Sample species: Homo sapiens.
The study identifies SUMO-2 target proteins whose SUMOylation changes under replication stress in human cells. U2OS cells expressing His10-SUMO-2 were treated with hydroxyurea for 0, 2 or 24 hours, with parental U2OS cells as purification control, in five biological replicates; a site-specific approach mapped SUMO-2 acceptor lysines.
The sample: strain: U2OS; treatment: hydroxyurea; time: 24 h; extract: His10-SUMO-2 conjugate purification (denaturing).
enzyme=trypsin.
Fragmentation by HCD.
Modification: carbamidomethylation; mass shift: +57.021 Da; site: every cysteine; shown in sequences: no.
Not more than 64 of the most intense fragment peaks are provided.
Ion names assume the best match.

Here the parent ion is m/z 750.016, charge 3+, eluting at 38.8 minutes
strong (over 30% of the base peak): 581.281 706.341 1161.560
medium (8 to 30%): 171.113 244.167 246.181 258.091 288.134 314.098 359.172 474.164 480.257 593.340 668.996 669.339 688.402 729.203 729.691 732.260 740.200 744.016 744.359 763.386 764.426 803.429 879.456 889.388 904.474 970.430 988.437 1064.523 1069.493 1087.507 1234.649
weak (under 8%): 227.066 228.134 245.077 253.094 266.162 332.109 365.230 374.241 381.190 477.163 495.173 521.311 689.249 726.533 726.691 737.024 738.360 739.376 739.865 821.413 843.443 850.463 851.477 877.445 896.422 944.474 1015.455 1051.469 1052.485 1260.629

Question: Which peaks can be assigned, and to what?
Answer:
* 246.181 = y2 +VK
* 374.241 = y3 +Q
* 688.402 = y6 +SQV
* 803.429 = y7 +D
* 904.474 = y8 +T
* 1161.560 = y10 +PC
* 581.281 = y10 2+
* 1260.629 = y11 +V
* 763.386 = y13 2+ +HK
* 877.445 = y15 2+ +ID
* 245.077 = b2 +ED
* 332.109 = b3 +S
* 495.173 = b4 +Y
* 988.437 = b8
* 1087.507 = b9 +V
* 1051.469 = b18 2+
* 227.066 = b2-H2O
* 314.098 = b3-H2O
* 477.163 = b4-H2O
* 970.430 = b8-H2O
* 1069.493 = b9-H2O
* 744.016 = precursor-H2O 3+
* 228.134 = internal-QV
* 253.094 = internal-DH
* 258.091 = internal-PC
* 266.162 = internal-HK
* 365.230 = internal-HKV
* 381.190 = internal-DHK
* 474.164 = internal-PCTD
* 480.257 = internal-DHKV

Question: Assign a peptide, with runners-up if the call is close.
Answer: EDSYIDHKVPCTDSQVQVK
Probability: 90%

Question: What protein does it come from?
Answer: ZZ-type zinc finger-containing protein 3 (ZZZ3, Q8IYH5), residues 258 to 276.

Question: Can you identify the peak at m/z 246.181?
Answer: The identity of the m/z 246.181 peak is y2: the last 2 residues (VK), charge 1+.

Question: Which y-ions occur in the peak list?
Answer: y2, y3, y6, y7, y8, y10, y11, y13 and y15.